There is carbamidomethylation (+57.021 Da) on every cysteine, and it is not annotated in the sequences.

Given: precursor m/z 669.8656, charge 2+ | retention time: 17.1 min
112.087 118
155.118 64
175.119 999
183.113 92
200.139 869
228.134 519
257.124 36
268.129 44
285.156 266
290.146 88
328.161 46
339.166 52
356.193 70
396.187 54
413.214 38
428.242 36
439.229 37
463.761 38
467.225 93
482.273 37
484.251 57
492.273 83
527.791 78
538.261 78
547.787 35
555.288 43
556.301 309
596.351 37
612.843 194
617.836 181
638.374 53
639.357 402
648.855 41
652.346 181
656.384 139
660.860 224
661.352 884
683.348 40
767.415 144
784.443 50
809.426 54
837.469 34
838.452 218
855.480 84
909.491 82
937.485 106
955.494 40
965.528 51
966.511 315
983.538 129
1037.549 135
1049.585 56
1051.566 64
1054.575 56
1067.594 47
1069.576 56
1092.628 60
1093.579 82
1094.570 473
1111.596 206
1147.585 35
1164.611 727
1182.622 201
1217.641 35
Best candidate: NLGAGAAQPLRDR (very strong, 99%)
Modifications: none
Molecular formula: C55H95N21O18
Error: +0.2 ppm
Bonds covered: 10 of 12
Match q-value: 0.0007
Order not shown by the fragments: P9-R11
Fragment assignments: 175.119: y1 | 661.352: parent-NH3^2 | 200.139: a2 | 1164.611: b12 | 228.134: b2 | 1094.570: y11-NH3 | 639.357: y5-NH3 | 966.511: y9-NH3 | 556.301: y11^2 | 285.156: b3 | 660.860: parent-H2O^2 | 838.452: y7-NH3 | 1111.596: y11 | 612.843: y12^2 | 767.415: y6-NH3 | 656.384: y5 | 1037.549: y10-NH3 | 983.538: y9 | 112.087: imm(R-NH3) | 467.225: b6-NH3 | 290.146: y2 | 855.480: y7 | 492.273: y9^2 | 909.491: y8-NH3 | 1093.579: y11-H2O | 527.791: y10^2 | 538.261: b7-NH3 | 356.193: b4 | 484.251: b6 | 1049.585: b11 | 1054.575: y10 | 396.187: b5-NH3 | 638.374: y5-H2O | 339.166: b4-NH3 | 965.528: y9-H2O | 784.443: y6 | 328.161: internal GAAQ | 268.129: b3-NH3 | 555.288: b7 | 683.348: b8 | 463.761: y8^2 | 413.214: b5 | 482.273: internal PLRD | 257.124: internal GAGA | 428.242: y7^2 | 547.787: y11-NH3^2 | 1147.585: b12-NH3 | 837.469: y7-H2O

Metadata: Organism of origin: Mus musculus. Sample conditions: material: blood plasma. Digested with trypsin. Precursor fragmentation: HCD.